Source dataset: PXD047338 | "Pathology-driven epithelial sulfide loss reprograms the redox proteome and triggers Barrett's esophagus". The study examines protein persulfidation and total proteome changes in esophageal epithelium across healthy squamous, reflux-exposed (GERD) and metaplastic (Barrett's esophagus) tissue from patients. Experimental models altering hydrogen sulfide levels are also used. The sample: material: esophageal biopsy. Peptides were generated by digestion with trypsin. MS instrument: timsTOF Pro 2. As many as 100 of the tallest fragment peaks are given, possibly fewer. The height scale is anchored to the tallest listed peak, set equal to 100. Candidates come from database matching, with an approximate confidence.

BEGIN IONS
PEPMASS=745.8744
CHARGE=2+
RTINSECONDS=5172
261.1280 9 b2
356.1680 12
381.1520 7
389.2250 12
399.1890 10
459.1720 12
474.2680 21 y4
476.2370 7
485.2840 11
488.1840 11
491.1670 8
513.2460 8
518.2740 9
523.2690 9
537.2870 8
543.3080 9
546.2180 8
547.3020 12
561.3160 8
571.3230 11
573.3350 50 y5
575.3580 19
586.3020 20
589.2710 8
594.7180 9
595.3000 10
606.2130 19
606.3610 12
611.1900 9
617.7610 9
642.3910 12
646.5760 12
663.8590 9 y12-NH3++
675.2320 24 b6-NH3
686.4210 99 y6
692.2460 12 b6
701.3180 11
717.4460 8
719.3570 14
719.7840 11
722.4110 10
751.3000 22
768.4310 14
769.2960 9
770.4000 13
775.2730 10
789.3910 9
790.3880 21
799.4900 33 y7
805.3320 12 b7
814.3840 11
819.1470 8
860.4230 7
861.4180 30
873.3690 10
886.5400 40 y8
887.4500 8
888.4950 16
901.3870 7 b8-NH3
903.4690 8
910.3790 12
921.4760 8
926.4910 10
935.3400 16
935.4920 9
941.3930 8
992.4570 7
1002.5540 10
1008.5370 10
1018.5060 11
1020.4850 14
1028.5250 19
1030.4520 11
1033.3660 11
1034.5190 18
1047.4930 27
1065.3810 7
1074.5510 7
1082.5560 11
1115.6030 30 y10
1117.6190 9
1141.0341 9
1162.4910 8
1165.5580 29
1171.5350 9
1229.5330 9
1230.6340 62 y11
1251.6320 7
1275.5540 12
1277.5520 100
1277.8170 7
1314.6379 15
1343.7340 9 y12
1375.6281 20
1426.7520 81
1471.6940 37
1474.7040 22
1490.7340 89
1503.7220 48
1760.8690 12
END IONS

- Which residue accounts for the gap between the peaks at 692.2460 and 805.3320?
  gap=113.0860; residue=leucine or isoleucine (L/I); residue mass=113.0841

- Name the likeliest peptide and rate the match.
  - M[Oxidation]LDNDSILVDAIR, probability 0.99

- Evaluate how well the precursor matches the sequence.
  The calculated m/z comes out at 745.8796, for an error of -7.0 ppm.

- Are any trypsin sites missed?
  Count: 0.